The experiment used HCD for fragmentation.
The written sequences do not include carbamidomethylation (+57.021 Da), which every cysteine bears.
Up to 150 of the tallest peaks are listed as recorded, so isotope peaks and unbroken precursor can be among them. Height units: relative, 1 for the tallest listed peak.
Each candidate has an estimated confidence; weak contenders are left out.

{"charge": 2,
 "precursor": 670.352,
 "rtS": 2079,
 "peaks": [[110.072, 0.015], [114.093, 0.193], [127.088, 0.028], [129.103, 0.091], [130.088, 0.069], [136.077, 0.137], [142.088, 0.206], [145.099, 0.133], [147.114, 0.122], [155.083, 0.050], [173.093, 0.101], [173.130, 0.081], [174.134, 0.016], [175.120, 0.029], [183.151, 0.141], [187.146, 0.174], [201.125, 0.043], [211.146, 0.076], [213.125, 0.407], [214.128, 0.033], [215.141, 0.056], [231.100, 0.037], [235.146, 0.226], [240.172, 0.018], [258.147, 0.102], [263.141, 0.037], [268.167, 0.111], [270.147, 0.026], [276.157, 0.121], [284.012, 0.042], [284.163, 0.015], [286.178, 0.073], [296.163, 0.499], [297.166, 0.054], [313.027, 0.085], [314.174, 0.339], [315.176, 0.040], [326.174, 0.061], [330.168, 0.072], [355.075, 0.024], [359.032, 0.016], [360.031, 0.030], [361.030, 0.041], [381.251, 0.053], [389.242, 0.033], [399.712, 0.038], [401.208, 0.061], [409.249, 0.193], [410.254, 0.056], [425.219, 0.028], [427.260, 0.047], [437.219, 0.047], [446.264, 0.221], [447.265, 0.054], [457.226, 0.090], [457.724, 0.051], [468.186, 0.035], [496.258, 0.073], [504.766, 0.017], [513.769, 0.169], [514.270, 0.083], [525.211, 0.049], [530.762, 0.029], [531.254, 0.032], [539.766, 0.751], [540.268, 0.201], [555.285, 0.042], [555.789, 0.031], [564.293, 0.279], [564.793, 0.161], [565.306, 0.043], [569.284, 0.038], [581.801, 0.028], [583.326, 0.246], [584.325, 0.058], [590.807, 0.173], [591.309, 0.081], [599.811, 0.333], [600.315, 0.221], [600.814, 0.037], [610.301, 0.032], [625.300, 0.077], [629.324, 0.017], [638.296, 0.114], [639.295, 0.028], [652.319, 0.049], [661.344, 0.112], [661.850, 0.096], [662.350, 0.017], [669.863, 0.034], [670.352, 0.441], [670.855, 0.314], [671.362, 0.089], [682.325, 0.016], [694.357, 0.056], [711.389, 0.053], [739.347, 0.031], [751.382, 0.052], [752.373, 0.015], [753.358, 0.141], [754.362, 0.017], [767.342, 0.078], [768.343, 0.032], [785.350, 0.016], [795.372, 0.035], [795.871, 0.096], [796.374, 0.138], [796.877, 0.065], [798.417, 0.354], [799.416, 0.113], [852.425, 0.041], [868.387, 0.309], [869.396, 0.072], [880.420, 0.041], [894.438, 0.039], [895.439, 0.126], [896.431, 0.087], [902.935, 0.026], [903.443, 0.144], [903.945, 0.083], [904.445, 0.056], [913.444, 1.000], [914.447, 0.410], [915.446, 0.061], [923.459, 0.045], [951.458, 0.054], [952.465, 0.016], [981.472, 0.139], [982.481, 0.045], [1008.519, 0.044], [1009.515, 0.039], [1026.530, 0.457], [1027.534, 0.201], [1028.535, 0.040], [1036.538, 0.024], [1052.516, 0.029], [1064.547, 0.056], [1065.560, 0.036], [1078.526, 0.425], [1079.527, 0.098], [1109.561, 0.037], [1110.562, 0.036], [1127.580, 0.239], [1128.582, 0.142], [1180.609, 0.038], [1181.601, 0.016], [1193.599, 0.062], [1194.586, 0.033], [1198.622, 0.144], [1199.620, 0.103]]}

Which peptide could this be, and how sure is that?
(+42.01)-VATIDSQHGIEK
Assignment confidence: near certain, 99%

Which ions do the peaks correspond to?
imm(H) (110.072); a1 (114.093); y1-H2O (129.103); y1-NH3 (130.088); b1 (142.088); int AT-CO (145.099); y1 (147.114); int AT-H2O (155.083); int AT (173.093); int TI-CO (187.146); b2 (213.125); b2 isotope (214.128); int TI (215.141); y2-H2O (258.147); y2 (276.157); a3 (286.178); b3-H2O (296.163); b3-H2O isotope (297.166); b3 (314.174); b3 isotope (315.176); int TID (330.168); y3 (389.242); y7^2+ (399.712); int ATID (401.208); b4-H2O (409.249); b4-H2O isotope (410.254); b4 (427.260); int HGIE (437.219); y4 (446.264); y4 isotope (447.265); y8^2+ (457.226); y8^2+ isotope (457.724); int DSQH (468.186); y9-H2O^2+ (504.766); y9^2+ (513.769); y9^2+ isotope (514.270); y10-H2O^2+ (555.285); y10-H2O^2+ isotope (555.789); y10^2+ (564.293); y10^2+ isotope (564.793); y5 (583.326); y5 isotope (584.325); y11-H2O^2+ (590.807); y11-H2O^2+ isotope (591.309); y11^2+ (599.811); y11^2+ isotope (600.315); y11^2+ 2nd isotope (600.814); b6 (629.324); precursor-H2O^2+ (661.344); precursor-H2O^2+ isotope (661.850); precursor-H2O^2+ 2nd isotope (662.350); precursor^2+ (670.352); precursor^2+ isotope (670.855); precursor^2+ 2nd isotope (671.362); y6-NH3 (694.357); y6 (711.389); y7 (798.417); y7 isotope (799.416); b8 (894.438); y8-H2O (895.439); y8 (913.444); y8 isotope (914.447); y8 2nd isotope (915.446); b9 (951.458); b9 isotope (952.465); y9-H2O (1008.519); y9-H2O isotope (1009.515); y9 (1026.530); y9 isotope (1027.534); y9 2nd isotope (1028.535); b10 (1064.547); y10-H2O (1109.561); y10-H2O isotope (1110.562); y10 (1127.580); y10 isotope (1128.582); y11-H2O (1180.609); b11 (1193.599); y11 (1198.622); y11 isotope (1199.620)

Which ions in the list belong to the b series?
b1, b2, b3, b4, b6, b8, b9, b10 and b11.

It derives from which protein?
von Willebrand factor A domain-containing protein 5A (VWA5A, O00534), residues 183 to 194.

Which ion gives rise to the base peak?
The peak at m/z 913.444 is y8: the last 8 residues (DSQHGIEK), charge 1+.

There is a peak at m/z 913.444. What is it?
Peak at m/z 913.444, assigned y8: the last 8 residues (DSQHGIEK), charge 1+.